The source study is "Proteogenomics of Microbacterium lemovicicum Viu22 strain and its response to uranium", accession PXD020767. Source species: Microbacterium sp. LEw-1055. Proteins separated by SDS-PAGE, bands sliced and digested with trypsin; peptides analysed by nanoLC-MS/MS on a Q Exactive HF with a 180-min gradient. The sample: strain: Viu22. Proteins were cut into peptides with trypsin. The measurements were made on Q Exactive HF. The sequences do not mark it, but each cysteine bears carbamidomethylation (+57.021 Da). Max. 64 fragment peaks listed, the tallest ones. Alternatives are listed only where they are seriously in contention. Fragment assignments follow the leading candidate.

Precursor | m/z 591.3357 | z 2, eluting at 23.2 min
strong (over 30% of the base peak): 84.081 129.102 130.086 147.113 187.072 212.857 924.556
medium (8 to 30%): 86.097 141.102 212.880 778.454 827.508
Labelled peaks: 147.11 is y1 +K, 827.51 is y8, 924.56 is y9 +P, 187.07 is b2 +AD, 129.10 is y1-H2O, 130.09 is y1-NH3, 84.08 is imm. K-NH3, 86.10 is imm. L/I
Best match: ADAPASRPGVLK (90%)
Chemical formula: C51H88N16O16 | Calculated monoisotopic mass: 1180.6564 Da | Share of listed intensity explained: 77% | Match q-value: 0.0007 | Precursor neutral mass: 1180.657 Da